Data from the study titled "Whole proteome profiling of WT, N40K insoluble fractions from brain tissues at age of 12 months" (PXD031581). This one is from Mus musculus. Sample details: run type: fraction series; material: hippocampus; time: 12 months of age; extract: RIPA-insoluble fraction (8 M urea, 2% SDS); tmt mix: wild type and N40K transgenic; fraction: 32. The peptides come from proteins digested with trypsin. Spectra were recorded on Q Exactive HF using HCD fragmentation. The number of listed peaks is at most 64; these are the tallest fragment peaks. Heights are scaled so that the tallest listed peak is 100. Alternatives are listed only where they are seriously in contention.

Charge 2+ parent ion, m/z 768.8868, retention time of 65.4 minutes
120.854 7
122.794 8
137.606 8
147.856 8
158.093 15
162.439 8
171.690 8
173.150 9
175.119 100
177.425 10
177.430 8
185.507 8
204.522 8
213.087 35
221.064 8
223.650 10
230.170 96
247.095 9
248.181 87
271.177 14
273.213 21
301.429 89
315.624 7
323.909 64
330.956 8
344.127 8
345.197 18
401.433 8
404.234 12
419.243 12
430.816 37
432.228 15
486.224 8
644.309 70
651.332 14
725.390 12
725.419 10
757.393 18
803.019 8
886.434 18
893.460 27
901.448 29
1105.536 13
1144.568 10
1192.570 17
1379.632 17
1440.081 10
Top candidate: [TMT6plex]-DSPDLETMMLR [very high]
Calculated mass: 1535.7527 Da | Matched intensity: 44% | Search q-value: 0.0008 | Observed mass: 1535.759 Da | Residues the ladder does not order: P3-D4, T7-M8, M9-L10
Peak assignments: y1 175.119; cleaved tag 230.170; b4 644.309; y7 893.460; b1 345.197; b5 757.393; b6 886.434; y10 1192.570; y1-17 158.093; b2 432.228; y2-17 271.177; y5 651.332; y9 1105.536; a2 404.234; y3 419.243